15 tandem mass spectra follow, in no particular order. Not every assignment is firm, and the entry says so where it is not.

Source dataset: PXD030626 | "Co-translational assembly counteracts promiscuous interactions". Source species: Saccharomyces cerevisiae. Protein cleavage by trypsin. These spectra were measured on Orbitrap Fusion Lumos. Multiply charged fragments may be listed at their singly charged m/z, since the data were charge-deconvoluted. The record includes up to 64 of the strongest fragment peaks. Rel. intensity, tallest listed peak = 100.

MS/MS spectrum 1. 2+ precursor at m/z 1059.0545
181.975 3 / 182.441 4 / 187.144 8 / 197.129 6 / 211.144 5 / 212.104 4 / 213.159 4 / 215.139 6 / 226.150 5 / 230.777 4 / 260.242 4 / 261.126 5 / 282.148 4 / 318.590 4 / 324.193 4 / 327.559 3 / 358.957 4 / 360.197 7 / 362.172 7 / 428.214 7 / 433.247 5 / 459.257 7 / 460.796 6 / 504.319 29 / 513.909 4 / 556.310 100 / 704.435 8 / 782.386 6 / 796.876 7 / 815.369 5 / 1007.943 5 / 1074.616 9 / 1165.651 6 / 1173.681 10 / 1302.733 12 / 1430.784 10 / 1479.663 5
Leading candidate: TLEDDLQEVQEISLPLFK (90%)
PTMs: none
Theoretical neutral mass: 2116.0940 Da
Precursor error: +0.2 ppm
From protein: COMPASS component SPP1 (SPP1, Q03012)
Fragment annotation: 504.32 = y4 | 704.44 = y6 | 1074.62 = y9 | 1173.68 = y10 | 1302.73 = y11 | 1430.78 = y12 | 215.14 = b2 | 815.37 = b7 | 197.13 = b2-H2O | 187.14 = a2

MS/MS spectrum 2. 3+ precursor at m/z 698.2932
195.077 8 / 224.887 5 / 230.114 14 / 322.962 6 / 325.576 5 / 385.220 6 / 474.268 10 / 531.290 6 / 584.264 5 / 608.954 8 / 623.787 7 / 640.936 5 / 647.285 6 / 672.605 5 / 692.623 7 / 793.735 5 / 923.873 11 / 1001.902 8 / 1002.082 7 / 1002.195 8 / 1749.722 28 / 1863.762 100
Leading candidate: TQNGSDEDRNEEEDGLER (60%)
Fragment annotation: 474.27 = y4 | 623.79 = y10²⁺ | 1749.72 = y15 | 1863.76 = y16 | 230.11 = b2 | 923.87 = y16-NH3²⁺ | 692.62 = p-NH3³⁺

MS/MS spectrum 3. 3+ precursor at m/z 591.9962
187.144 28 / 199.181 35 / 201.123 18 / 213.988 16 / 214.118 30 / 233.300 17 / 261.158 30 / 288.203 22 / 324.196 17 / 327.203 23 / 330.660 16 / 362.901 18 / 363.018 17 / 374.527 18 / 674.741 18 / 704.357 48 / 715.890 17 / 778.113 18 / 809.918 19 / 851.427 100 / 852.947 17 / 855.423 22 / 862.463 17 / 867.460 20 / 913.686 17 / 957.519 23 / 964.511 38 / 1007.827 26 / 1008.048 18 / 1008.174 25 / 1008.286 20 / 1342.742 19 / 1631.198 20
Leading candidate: VNILEQILFSNLENK (90%)
PTMs: none
Theoretical neutral mass: 1772.9672 Da
Precursor error: -0.3 ppm
From protein: Cruciform cutting endonuclease 1, mitochondrial (CCE1, Q03702)
Fragment annotation: 261.16 = y2 | 704.36 = y6 | 851.43 = y7 | 964.51 = y8 | 214.12 = b2 | 327.20 = b3

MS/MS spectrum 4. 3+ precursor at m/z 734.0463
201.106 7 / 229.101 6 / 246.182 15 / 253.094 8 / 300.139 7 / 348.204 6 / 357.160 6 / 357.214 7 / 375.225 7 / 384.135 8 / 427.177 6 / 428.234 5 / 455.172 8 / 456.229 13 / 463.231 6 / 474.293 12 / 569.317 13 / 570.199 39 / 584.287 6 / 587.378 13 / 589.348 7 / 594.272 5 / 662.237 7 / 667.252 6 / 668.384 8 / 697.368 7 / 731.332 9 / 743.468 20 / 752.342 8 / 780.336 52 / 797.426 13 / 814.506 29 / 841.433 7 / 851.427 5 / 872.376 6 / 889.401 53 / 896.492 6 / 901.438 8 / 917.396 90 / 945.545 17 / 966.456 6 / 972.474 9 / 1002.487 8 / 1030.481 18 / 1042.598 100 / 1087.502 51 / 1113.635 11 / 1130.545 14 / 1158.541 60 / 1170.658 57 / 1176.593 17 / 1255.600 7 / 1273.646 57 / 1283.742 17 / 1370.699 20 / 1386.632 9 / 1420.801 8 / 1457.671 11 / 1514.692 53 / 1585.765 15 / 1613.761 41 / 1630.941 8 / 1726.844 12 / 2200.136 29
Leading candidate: ADMHDPLHIGAPMAGVIVEVK (99%)
PTMs: none
Theoretical neutral mass: 2199.1180 Da
Precursor error: -0.4 ppm
From protein: Pyruvate carboxylase 1 (PYC1, P11154)
Fragment annotation: 246.18 = y2 | 375.23 = y3 | 474.29 = y4 | 587.38 = y5 | 743.47 = y7 | 814.51 = y8 | 945.55 = y9 | 1042.60 = y10 | 1113.64 = y11 | 1170.66 = y12 | 1283.74 = y13 | 1420.80 = y14 | 1630.94 = y16 | 455.17 = b4 | 570.20 = b5 | 667.25 = b6 | 780.34 = b7 | 917.40 = b8 | 1030.48 = b9 | 1087.50 = b10 | 1158.54 = b11 | 1255.60 = b12 | 1386.63 = b13 | 1457.67 = b14 | 1514.69 = b15 | 1613.76 = b16 | 1726.84 = b17 | 357.21 = y3-H2O | 427.18 = a4 | 752.34 = a7 | 889.40 = a8 | 1002.49 = a9 | 1130.55 = a11 | 1585.77 = a16 | 2200.14 = p | 201.11 = int. PM-CO | 229.10 = int. PM | 253.09 = int. HD | 300.14 = int. APM | 348.20 = int. PLH | 357.16 = int. GAPM | 384.14 = int. DMH | 456.23 = int. PMAGV | 463.23 = int. HDPL | 569.32 = int. PMAGVI | 589.35 = int. PLHIGA

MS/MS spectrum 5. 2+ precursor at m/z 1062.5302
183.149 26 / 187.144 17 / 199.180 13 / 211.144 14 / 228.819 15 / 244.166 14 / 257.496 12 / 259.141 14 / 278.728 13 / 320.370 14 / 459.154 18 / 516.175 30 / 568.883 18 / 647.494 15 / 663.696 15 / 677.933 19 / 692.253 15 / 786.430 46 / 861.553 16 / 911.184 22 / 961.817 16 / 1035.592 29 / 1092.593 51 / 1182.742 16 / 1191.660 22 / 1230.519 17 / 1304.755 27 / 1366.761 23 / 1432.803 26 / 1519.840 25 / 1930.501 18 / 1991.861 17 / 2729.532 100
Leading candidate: [Acetyl]-MDSTGASQIVSALDVIYSPK (90%)
PTMs: acetylation on the N-terminus
Theoretical neutral mass: 2123.0456 Da
Precursor error: +0.1 ppm
From protein: Protein MSN5 (MSN5, P52918)
Fragment annotation: 244.17 = y2 | 1092.59 = y10 | 1191.66 = y11 | 1304.76 = y12 | 1432.80 = y13 | 1519.84 = y14 | 692.25 = b7 | 459.15 = b4-H2O | 516.18 = b5-H2O

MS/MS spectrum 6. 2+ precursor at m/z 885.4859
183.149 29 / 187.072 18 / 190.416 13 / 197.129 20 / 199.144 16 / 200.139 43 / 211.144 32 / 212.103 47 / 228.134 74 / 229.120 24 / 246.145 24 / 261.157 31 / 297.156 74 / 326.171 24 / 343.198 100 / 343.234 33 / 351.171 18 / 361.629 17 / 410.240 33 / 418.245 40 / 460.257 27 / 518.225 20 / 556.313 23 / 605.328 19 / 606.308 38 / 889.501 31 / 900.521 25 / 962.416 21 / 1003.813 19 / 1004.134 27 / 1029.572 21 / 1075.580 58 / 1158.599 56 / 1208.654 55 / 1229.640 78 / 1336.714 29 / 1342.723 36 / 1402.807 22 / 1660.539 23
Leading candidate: NLSLLAEEVVDNIVNK (90%)
PTMs: none
Theoretical neutral mass: 1768.9571 Da
Precursor error: +0.1 ppm
From protein: Signal recognition particle subunit SRP68 (SRP68, P38687)
Fragment annotation: 261.16 = y2 | 900.52 = y8 | 1158.60 = y10 | 1229.64 = y11 | 1342.72 = y12 | 228.13 = b2 | 343.20 = y3-NH3 | 297.16 = b3-H2O | 410.24 = b4-H2O | 200.14 = a2 | 199.14 = int. VV | 229.12 = int. EV

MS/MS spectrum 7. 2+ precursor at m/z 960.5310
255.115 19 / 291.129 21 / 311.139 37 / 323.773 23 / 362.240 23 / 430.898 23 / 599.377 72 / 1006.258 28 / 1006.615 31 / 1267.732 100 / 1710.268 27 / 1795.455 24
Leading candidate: FYTLQPMDVLLPILEK (60%)
Fragment annotation: 599.38 = y5 | 1267.73 = y11 | 311.14 = b2

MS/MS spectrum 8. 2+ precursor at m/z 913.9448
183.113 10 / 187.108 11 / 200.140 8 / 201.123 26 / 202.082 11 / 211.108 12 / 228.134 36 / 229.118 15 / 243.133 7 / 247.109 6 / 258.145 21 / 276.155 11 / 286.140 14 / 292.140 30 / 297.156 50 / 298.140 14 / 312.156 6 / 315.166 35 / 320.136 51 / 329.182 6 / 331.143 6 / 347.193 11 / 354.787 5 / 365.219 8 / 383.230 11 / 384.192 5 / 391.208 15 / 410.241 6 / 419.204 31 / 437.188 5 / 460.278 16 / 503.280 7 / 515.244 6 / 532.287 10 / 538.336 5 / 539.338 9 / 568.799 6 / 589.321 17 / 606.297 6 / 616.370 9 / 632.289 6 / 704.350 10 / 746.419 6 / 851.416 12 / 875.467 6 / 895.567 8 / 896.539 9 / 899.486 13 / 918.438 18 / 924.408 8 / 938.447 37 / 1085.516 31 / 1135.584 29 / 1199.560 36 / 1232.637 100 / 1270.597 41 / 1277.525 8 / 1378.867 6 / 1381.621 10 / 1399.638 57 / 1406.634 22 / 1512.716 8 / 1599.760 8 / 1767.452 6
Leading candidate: LNSIEANFSFDELAEK (99%)
PTMs: none
Theoretical neutral mass: 1825.8734 Da
Precursor error: +0.9 ppm
From protein: L-2-aminoadipate reductase (LYS2, P07702)
Fragment annotation: 276.16 = y2 | 347.19 = y3 | 460.28 = y4 | 589.32 = y5 | 704.35 = y6 | 851.42 = y7 | 938.45 = y8 | 1085.52 = y9 | 1199.56 = y10 | 1270.60 = y11 | 1399.64 = y12 | 1512.72 = y13 | 1599.76 = y14 | 228.13 = b2 | 315.17 = b3 | 258.15 = y2-H2O | 329.18 = y3-H2O | 1381.62 = y12-H2O | 211.11 = b2-NH3 | 297.16 = b3-H2O | 298.14 = b3-NH3 | 410.24 = b4-H2O | 200.14 = a2 | 183.11 = int. SI-H2O | 201.12 = int. SI | 202.08 = int. NS | 243.13 = int. IE

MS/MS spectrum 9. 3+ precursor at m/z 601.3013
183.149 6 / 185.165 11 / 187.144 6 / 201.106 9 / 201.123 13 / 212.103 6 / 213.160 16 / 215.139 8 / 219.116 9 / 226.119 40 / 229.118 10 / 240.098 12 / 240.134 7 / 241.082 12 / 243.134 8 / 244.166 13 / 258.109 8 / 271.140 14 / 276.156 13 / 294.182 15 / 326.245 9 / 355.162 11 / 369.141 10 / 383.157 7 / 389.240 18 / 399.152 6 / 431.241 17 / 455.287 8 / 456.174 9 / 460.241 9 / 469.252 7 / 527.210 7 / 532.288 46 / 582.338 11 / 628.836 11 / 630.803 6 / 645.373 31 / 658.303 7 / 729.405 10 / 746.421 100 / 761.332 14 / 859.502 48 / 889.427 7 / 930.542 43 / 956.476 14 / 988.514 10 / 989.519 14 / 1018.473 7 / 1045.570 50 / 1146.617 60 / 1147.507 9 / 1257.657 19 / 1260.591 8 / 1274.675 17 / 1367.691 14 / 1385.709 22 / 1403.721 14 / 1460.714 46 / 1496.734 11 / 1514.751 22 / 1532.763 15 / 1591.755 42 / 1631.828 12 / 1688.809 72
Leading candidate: LPMSLLEEKDADESPK (99%)
PTMs: none
Theoretical neutral mass: 1800.8815 Da
Precursor error: +0.3 ppm
From protein: Nucleolar GTP-binding protein 2 (NOG2, P53742)
Fragment annotation: 244.17 = y2 | 460.24 = y4 | 761.33 = y7 | 889.43 = y8 | 1018.47 = y9 | 1147.51 = y10 | 1260.59 = y11 | 630.80 = y11²⁺ | 1460.71 = y13 | 1591.76 = y14 | 1688.81 = y15 | 183.15 = a2

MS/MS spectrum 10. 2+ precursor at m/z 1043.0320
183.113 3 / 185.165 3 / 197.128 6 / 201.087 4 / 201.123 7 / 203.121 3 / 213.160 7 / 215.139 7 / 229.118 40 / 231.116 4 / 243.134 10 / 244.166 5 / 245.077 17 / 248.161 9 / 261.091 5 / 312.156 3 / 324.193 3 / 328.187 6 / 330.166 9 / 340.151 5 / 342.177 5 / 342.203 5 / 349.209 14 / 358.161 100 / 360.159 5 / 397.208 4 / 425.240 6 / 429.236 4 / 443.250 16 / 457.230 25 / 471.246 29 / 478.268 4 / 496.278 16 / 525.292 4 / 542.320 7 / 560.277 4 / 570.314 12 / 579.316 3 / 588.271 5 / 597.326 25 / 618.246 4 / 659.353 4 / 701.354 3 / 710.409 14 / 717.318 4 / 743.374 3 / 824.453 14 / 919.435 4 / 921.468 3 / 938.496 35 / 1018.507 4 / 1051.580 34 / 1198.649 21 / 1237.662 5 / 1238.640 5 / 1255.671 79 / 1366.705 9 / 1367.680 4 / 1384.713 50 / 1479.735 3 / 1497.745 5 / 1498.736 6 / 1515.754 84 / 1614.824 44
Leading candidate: LDEIVMEGFLNNLTFTTK (99%)
PTMs: none
Theoretical neutral mass: 2084.0500 Da
Precursor error: -0.3 ppm
From protein: Coatomer subunit gamma (SEC21, P32074)
Fragment annotation: 248.16 = y2 | 349.21 = y3 | 496.28 = y4 | 597.33 = y5 | 710.41 = y6 | 824.45 = y7 | 938.50 = y8 | 1051.58 = y9 | 1198.65 = y10 | 1255.67 = y11 | 1384.71 = y12 | 1515.75 = y13 | 1614.82 = y14 | 229.12 = b2 | 358.16 = b3 | 471.25 = b4 | 570.31 = b5 | 701.35 = b6 | 478.27 = y4-H2O | 579.32 = y5-H2O | 921.47 = y8-NH3 | 1237.66 = y11-H2O | 1238.64 = y11-NH3 | 1366.71 = y12-H2O | 1367.68 = y12-NH3 | 1497.75 = y13-H2O | 1498.74 = y13-NH3 | 340.15 = b3-H2O | 201.12 = a2 | 330.17 = a3 | 443.25 = a4 | 542.32 = a5 | 185.17 = int. IV-CO | 197.13 = int. LT-H2O | 203.12 = int. VM-CO | 213.16 = int. IV | 215.14 = int. LT | 231.12 = int. VM | 243.13 = int. EI | 245.08 = int. DE | 261.09 = int. ME | 324.19 = int. EIV-H2O | 342.18 = int. LNN | 342.20 = int. EIV | 360.16 = int. VME | 457.23 = int. DEIV

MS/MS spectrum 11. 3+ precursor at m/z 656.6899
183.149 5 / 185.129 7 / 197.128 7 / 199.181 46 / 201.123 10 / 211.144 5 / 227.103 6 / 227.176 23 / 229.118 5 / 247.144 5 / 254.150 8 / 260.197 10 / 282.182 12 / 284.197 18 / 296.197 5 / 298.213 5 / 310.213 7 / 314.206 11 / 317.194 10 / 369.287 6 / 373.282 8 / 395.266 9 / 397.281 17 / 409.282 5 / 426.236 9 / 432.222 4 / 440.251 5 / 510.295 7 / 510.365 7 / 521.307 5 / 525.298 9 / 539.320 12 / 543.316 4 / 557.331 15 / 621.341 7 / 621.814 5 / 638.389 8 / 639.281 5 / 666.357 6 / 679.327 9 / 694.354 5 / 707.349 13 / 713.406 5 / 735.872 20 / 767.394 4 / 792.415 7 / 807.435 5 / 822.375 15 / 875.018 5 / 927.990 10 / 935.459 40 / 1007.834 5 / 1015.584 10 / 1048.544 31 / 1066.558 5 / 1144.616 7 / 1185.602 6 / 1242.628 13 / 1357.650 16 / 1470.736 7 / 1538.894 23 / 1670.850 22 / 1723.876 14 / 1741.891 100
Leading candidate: IIASILDGHILDQFDAAR (99%)
PTMs: none
Theoretical neutral mass: 1967.0476 Da
Precursor error: +0.1 ppm
From protein: Inhibitory regulator protein IRA1 (IRA1, P18963)
Fragment annotation: 317.19 = y3 | 432.22 = y4 | 707.35 = y6 | 822.38 = y7 | 935.46 = y8 | 1048.54 = y9 | 1185.60 = y10 | 1242.63 = y11 | 621.81 = y11²⁺ | 1357.65 = y12 | 679.33 = y12²⁺ | 1470.74 = y13 | 735.87 = y13²⁺ | 792.42 = y14²⁺ | 1670.85 = y15 | 1741.89 = y16 | 927.99 = y17²⁺ | 227.18 = b2 | 298.21 = b3 | 1723.88 = y16-H2O | 199.18 = a2 | 185.13 = int. IA | 201.12 = int. SI | 229.12 = int. LD | 296.20 = int. SIL-H2O | 314.21 = int. SIL

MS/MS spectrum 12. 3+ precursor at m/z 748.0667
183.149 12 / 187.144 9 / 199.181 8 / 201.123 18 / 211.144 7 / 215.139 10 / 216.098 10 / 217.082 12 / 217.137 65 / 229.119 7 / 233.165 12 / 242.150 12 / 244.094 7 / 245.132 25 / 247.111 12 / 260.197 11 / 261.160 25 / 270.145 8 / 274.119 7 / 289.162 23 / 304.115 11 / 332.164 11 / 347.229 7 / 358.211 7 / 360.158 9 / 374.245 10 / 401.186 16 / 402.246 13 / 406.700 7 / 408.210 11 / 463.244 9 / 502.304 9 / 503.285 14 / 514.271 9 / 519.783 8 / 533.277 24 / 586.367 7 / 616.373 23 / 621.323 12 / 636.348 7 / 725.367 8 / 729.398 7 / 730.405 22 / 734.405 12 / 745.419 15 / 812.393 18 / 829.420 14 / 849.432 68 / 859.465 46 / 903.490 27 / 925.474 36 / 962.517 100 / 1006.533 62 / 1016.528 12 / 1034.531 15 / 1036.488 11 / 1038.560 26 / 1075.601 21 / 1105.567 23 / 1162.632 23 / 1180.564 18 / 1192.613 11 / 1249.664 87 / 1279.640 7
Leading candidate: DVRPSQELIVAMGNTTLGNVK (90%)
PTMs: none
Theoretical neutral mass: 2241.1787 Da
Precursor error: -0.2 ppm
From protein: Transcriptional regulator MIT1 (MIT1, P40002)
Fragment annotation: 903.49 = y9 | 1034.53 = y10 | 1105.57 = y11 | 812.39 = b7 | 406.70 = b7²⁺ | 925.47 = b8 | 463.24 = b8²⁺ | 1038.56 = b9 | 519.78 = b9²⁺ | 1016.53 = y10-H2O

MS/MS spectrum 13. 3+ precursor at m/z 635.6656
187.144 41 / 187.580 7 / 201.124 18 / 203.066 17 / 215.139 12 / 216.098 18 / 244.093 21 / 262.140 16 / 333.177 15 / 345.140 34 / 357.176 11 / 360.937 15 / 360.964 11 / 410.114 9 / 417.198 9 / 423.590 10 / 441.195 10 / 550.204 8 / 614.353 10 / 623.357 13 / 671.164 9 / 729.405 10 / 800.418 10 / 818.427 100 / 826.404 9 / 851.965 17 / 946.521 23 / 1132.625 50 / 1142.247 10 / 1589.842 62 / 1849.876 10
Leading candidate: SDITNEISVKPTSSIADK (99%)
PTMs: none
Theoretical neutral mass: 1903.9739 Da
Precursor error: +0.6 ppm
From protein: Protein SPA2 (SPA2, P23201)
Fragment annotation: 262.14 = y2 | 333.18 = y3 | 818.43 = y8 | 946.52 = y9 | 1132.63 = y11 | 623.36 = y12²⁺ | 1589.84 = y15 | 851.97 = y16²⁺ | 203.07 = b2 | 417.20 = b4 | 800.42 = y8-H2O | 614.35 = y12-H2O²⁺ | 187.14 = int. IT-CO | 201.12 = int. IS | 215.14 = int. IT | 216.10 = int. TN | 244.09 = int. NE | 345.14 = int. TNE | 357.18 = int. NEI

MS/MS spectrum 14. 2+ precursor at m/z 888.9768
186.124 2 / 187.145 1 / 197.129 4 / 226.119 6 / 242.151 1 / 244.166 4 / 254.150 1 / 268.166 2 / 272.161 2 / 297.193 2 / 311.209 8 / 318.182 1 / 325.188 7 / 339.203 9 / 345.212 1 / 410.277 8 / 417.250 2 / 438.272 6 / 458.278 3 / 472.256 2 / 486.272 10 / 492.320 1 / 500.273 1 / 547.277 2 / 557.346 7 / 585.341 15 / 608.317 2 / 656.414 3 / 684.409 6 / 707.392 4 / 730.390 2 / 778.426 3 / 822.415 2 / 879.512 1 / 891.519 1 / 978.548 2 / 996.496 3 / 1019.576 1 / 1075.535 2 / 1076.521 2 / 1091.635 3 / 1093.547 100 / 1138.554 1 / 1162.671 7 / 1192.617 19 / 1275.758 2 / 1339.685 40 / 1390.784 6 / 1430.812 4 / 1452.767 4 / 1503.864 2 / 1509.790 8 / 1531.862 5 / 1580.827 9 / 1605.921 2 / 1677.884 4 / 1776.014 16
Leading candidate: VPAGIFVPSMAVGATFGR (99%)
PTMs: none
Theoretical neutral mass: 1775.9393 Da
Precursor error: -0.1 ppm
From protein: Anion/proton exchange transporter GEF1 (GEF1, P37020)
Fragment annotation: 608.32 = y6 | 707.39 = y7 | 778.43 = y8 | 996.50 = y10 | 1093.55 = y11 | 547.28 = y11²⁺ | 1192.62 = y12 | 1339.69 = y13 | 1452.77 = y14 | 1509.79 = y15 | 1580.83 = y16 | 1677.88 = y17 | 197.13 = b2 | 268.17 = b3 | 325.19 = b4 | 438.27 = b5 | 585.34 = b6 | 684.41 = b7 | 1075.54 = y11-H2O | 1076.52 = y11-NH3 | 297.19 = a4 | 410.28 = a5 | 557.35 = a6 | 656.41 = a7 | 226.12 = int. PAG | 242.15 = int. AGI | 318.18 = int. GIF | 339.20 = int. PAGI | 417.25 = int. GIFV | 486.27 = int. PAGIF

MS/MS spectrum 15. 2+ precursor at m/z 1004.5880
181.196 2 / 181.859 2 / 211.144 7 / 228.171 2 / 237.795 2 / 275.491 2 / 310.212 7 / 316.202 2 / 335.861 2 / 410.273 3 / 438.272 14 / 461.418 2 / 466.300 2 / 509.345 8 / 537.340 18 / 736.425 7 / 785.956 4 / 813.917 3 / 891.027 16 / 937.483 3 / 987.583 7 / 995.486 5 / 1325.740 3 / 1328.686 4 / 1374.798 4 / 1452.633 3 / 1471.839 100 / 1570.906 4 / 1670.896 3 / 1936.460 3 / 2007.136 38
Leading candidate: AGVPLVPGSLLITSVEEAKK (60%)
Fragment annotation: 1374.80 = y13 | 1471.84 = y14 | 736.43 = y14²⁺ | 1570.91 = y15 | 785.96 = y15²⁺ | 891.03 = y17²⁺ | 438.27 = b5 | 537.34 = b6 | 509.35 = a6 | 211.14 = int. PL | 310.21 = int. VPL